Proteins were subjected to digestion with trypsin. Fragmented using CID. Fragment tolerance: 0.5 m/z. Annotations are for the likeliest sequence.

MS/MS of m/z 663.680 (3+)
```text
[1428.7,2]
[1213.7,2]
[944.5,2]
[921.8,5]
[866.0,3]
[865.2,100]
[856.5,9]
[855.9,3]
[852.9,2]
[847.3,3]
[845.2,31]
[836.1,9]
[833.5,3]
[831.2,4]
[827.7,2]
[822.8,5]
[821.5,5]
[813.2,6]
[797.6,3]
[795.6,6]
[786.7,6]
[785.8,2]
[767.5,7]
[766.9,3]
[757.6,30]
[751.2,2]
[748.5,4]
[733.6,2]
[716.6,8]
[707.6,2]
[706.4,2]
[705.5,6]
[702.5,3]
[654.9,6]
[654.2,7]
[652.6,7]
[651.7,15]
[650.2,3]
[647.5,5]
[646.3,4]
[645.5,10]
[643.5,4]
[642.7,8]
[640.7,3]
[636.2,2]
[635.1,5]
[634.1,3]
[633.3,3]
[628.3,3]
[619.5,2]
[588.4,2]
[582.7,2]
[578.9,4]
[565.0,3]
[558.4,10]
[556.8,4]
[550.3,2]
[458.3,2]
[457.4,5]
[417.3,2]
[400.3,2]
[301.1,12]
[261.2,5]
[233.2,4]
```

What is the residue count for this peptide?
Peptide length = 18 residues.

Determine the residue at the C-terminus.
Lysine, i.e. K.

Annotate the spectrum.
301.1 (y3), 400.3 (y4), 457.4 (y5), 558.4 (y6), 705.5 (y7), 833.5 (y8), 417.3 (y8++), 757.6 (y14++), 821.5 (y15++), 865.2 (y16++), 261.2 (b2), 578.9 (b10++), 716.6 (b12++), 766.9 (b13++), 795.6 (b14++), 845.2 (b15++), 944.5 (y9-H2O), 836.1 (b15-H2O++), 233.2 (a2), 706.4 (y7 13C)

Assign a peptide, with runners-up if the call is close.
FLSQPFHVAEQFTGVPGK
Reliability: 99%

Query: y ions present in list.
y3, y4, y5, y6, y7, y8, y14, y15 and y16.

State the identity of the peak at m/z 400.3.
mz=400.3; ion=y4; description=the last 4 residues (VPGK), charge 1+

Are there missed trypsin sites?
The peptide contains none.

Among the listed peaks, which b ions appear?
b2, b10, b12, b13, b14 and b15.